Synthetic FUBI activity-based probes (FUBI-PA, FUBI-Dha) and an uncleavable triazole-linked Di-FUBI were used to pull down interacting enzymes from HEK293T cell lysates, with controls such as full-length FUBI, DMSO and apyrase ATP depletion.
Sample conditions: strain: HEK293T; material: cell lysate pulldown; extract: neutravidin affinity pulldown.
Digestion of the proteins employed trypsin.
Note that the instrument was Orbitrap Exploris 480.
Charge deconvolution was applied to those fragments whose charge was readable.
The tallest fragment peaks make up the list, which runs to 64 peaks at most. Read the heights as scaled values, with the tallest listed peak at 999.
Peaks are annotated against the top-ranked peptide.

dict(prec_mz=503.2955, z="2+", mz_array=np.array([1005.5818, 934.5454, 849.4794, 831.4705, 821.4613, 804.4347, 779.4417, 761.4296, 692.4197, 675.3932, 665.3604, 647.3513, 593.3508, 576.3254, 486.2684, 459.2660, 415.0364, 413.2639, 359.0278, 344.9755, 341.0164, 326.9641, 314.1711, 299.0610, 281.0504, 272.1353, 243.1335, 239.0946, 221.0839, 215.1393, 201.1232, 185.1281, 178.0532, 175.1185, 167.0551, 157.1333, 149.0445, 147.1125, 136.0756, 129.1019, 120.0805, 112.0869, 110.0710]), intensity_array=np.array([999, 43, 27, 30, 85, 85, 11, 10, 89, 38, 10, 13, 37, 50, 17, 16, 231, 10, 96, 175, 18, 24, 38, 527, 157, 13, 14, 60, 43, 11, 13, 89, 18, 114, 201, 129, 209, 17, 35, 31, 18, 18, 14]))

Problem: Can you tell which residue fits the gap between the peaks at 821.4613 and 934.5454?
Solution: Spacing 113.0841 -> leucine or isoleucine (L/I), residue mass 113.0841.

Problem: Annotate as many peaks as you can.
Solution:
175.12: y(1) +R
593.35: y(4) +YVR
692.42: y(5) +V
821.46: y(6) +E
934.55: y(7) +L
185.13: b(2) +AL
314.17: b(3) +E
831.47: b(7)
413.26: y(3)-NH3
804.43: y(6)-NH3
459.27: y(7)-NH3++
157.13: a(2)
1005.58: p
112.09: imm. R-NH3
136.08: imm. Y

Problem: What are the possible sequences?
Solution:
1. ALEVYVRR [99%]

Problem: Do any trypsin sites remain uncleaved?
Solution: missed=1; after R7.

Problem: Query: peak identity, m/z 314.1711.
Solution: m/z 314.1711, ion b(3), the first 3 residues (ALE), charge 1+.

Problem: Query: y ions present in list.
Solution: y1, y4, y5, y6 and y7.

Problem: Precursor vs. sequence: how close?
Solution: Calculated m/z: 503.2956; error: -0.3 ppm.